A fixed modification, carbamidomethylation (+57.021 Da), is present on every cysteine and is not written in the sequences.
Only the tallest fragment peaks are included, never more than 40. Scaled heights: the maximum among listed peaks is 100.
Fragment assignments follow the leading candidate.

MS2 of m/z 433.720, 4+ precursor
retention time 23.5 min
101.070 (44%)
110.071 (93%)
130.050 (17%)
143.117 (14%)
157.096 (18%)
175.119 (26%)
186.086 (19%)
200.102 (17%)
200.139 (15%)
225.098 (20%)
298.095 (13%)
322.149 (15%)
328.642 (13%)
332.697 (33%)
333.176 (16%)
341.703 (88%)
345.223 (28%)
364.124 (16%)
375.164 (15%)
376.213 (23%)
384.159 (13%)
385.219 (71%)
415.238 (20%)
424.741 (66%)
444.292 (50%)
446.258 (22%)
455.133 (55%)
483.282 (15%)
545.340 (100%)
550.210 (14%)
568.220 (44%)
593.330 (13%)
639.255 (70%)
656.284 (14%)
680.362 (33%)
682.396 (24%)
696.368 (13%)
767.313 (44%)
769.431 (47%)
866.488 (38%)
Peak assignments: 175.119 y1 +R, 345.223 y3 +VA, 444.292 y4 +V, 545.340 y5 +T, 682.396 y6 +H, 341.703 y6++, 769.431 y7 +S, 385.219 y7++, 866.488 y8 +P, 483.282 y9++ +V, 455.133 b3 +[Acetyl]-DCH, 568.220 b4 +L, 639.255 b5 +A, 767.313 b6 +Q, 384.159 b6++, 332.697 y6-H2O++, 376.213 y7-H2O++, 424.741 y8-H2O++, 550.210 b4-H2O, 130.050 a1, 200.102 internal AQ, 225.098 internal SH, 298.095 internal CH, 322.149 internal PSH, 101.070 imm(Q), 110.071 imm(H)
First choice: [Acetyl]-DCHLAQVPSHTVVAR - secure
Modified residues: acetylation on the N-terminus | Monoisotopic mass: 1730.8522 Da | Intensity explained: 82% | Bond coverage: 11 of 14 | From protein: Serotransferrin (TF, P02787) | Residues: 259-273 | Residues the ladder does not order: D1-H3, V13-A14

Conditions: Taxonomy: Homo sapiens. The digesting enzyme was trypsin. Precursor fragmentation: HCD.